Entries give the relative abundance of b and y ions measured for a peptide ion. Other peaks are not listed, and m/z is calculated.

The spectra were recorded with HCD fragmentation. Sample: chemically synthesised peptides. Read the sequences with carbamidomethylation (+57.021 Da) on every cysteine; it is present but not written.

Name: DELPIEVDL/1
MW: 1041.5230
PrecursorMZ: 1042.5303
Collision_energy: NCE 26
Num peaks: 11
245.0768 10 b2
247.1288 3 y2
358.1609 14 b3
455.2137 22 b4
475.2399 6 y4
568.2977 12 b5
685.3767 100 y6
697.3403 35 b6
796.4087 40 b7
798.4608 11 y7
911.4357 7 b8

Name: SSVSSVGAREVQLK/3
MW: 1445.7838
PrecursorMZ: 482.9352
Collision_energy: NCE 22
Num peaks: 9
175.0713 14 b2
274.1397 2 b3
361.1718 2 b4
450.7667 3 y8^2
500.3009 3 y9^2
543.8170 16 y10^2
587.3329 100 y11^2
636.8671 83 y12^2
680.3832 11 y13^2

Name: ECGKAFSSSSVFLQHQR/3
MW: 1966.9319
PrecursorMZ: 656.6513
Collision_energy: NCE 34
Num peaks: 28
175.1190 40 y1
220.6219 7 y3^2
290.0805 10 b2
303.1775 27 y2
341.1932 9 y5^2
414.7274 15 y6^2
440.2365 44 y3
464.2616 5 y7^2
546.2341 6 b5
551.2936 13 y9^2
568.2950 62 y4
594.8096 7 y10^2
638.3256 9 y11^2
681.3791 61 y5
693.3025 5 b6
711.8599 5 y12^2
747.3784 10 y13^2
780.3345 3 b7
811.4259 14 y14^2
828.4475 100 y6
839.9366 6 y15^2
927.5159 14 y7
1014.5479 12 y8
1041.4305 9 b10
1101.5800 8 y9
1188.6119 5 y10
1275.6440 6 y11
1287.5674 3 b12